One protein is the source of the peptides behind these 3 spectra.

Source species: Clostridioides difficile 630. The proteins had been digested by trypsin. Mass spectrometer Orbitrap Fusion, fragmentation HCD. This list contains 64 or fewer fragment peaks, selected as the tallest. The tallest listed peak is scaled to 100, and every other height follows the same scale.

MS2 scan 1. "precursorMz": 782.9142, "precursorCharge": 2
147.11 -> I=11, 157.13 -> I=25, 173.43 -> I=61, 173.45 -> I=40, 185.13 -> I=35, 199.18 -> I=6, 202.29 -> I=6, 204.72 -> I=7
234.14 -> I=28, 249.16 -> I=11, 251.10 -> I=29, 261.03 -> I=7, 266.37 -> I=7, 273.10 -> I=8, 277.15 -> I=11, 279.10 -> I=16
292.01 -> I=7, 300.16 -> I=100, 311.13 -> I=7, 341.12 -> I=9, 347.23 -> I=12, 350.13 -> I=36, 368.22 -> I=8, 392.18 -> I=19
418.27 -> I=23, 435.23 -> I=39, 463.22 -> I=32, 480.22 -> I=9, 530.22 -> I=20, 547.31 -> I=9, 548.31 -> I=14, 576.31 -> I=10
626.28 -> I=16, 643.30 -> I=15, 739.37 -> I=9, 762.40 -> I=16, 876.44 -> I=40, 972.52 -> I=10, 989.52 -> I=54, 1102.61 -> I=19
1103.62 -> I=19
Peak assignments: {"147.11": "y1", "234.14": "y2", "347.23": "y3", "418.27": "y4", "547.31": "y5", "762.40": "y7", "876.44": "y8", "989.52": "y9", "1102.61": "y10", "185.13": "b2", "300.16": "b3", "463.22": "b4", "576.31": "b5", "972.52": "y9-NH3", "157.13": "a2", "435.23": "a4", "548.31": "a5", "249.16": "internal YI-CO", "251.10": "internal DY-CO", "277.15": "internal YI", "279.10": "internal DY", "350.13": "internal ADY", "392.18": "internal DYI", "1103.62": "y10+i"}
Proposed sequence: IADYILNNTEAISK
ID confidence: confident, 99%
Runners-up: none

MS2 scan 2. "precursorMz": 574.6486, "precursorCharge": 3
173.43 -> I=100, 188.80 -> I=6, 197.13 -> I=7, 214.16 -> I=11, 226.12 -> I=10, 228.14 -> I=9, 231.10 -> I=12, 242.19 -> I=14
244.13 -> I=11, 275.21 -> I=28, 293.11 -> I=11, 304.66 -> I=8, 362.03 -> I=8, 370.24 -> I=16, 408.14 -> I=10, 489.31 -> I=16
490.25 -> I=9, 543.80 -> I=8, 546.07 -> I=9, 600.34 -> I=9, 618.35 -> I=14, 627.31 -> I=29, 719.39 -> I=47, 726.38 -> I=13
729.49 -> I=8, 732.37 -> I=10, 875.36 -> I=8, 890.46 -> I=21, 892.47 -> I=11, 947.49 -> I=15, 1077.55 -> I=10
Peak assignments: {"275.21": "y2", "489.31": "y4", "618.35": "y5", "719.39": "y6", "947.49": "y8", "242.19": "b2", "370.24": "b3", "890.46": "b7", "600.34": "y5-H2O", "732.37": "y12-NH3^2", "543.80": "b9-H2O^2", "408.14": "internal YED"}
Proposed sequence: LKQIYEDLTEVDKK
ID confidence: confident, 99%
Runners-up: none

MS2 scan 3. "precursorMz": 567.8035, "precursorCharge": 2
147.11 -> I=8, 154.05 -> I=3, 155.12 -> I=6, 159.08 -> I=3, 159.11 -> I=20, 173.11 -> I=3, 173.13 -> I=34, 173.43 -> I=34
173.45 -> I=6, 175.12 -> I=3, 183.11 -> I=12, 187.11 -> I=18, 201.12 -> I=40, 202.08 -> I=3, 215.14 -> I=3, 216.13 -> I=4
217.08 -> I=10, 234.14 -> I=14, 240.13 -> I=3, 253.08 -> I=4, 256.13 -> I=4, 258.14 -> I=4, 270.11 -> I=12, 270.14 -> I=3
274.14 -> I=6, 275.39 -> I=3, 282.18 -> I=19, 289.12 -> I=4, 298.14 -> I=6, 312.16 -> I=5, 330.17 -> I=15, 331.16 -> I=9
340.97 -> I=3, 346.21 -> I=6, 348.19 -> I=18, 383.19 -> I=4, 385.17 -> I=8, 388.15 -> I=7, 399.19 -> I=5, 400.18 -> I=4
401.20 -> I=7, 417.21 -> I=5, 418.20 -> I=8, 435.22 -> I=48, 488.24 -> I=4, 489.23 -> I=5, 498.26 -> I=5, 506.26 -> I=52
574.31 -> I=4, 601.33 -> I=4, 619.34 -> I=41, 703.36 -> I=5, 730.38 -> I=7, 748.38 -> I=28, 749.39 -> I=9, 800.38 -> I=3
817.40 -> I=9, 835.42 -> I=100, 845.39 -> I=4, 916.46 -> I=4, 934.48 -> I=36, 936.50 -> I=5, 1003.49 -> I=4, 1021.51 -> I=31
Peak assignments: {"147.11": "y1", "234.14": "y2", "348.19": "y3", "435.22": "y4", "506.26": "y5", "619.34": "y6", "748.38": "y7", "835.42": "y8", "934.48": "y9", "1021.51": "y10", "201.12": "b2", "216.13": "y2-H2O", "331.16": "y3-NH3", "417.21": "y4-H2O", "418.20": "y4-NH3", "488.24": "y5-H2O", "489.23": "y5-NH3", "601.33": "y6-H2O", "730.38": "y7-H2O", "817.40": "y8-H2O", "183.11": "b2-H2O", "282.18": "b3-H2O", "498.26": "b5-H2O", "173.13": "a2", "159.08": "internal AS", "159.11": "internal SV-CO", "187.11": "internal SV", "217.08": "internal SE", "256.13": "internal SVS-H2O", "274.14": "internal SVS", "289.12": "internal SNS", "312.16": "internal SEL-H2O", "330.17": "internal SEL", "401.20": "internal SELA"}
Proposed sequence: LSVSELASNSK
ID confidence: confident, 99%
Runners-up: none

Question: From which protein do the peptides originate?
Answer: Transcriptional regulator, RpiR family (CD630_30440, Q184N2).

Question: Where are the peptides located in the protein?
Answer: LKQIYEDLTEVDKK (7-20), IADYILNNTEAISK (21-34), LSVSELASNSK (35-45).

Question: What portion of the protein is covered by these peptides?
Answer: 39/283 residues (14%).